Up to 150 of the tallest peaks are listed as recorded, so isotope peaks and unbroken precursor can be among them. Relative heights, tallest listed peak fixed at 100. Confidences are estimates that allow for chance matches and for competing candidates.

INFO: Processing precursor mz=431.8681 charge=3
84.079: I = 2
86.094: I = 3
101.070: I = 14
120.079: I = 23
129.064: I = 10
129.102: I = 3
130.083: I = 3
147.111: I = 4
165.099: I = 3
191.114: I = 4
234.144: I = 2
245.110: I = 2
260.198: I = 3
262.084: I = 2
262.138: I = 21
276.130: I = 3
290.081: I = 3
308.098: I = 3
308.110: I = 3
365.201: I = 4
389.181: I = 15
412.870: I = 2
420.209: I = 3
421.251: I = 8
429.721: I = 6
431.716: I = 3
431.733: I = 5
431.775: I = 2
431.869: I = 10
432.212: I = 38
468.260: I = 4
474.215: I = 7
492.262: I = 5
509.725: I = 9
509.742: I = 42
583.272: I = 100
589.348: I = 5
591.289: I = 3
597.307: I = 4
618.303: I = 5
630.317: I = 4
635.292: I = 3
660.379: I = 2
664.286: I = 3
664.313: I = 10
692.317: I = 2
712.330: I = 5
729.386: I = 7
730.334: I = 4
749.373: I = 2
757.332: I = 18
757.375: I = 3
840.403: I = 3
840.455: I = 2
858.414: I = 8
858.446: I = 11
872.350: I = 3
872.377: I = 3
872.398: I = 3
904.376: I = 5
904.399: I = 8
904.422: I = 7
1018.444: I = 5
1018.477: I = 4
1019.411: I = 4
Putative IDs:
#1 GAFC[+57.0215]EVRPDDK, high, 99%
Molecular formula: C54H84N16O19S; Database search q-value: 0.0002; Source protein: Protein O-GlcNAcase (OGA, O60502); Residues: 875-885
Peak annotations: 147.111: y1 +K, 262.138: y2 +D, 474.215: y4 +PD, 630.317: y5 +R, 729.386: y6 +V, 365.201: y6^2, 858.446: y7 +E, 429.721: y7^2, 1018.477: y8 +C[+57.0215], 509.742: y8^2, 583.272: y9^2 +F, 389.181: y9^3, 129.064: b2 +GA, 276.130: b3 +F, 664.286: b6 +C[+57.0215]EV, 129.102: y1-18, 245.110: y2-17, 101.070: a2, 431.869: p^3, 262.084: C[+57.0215]E-28 internal, 290.081: C[+57.0215]E internal, 468.260: VRPD internal, 120.079: imm. F

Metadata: Derived from Homo sapiens. Experimental condition: material: induced pluripotent stem cells; strain: 32R1-P32. Proteins were subjected to digestion with trypsin. Instrument = TripleTOF 5600.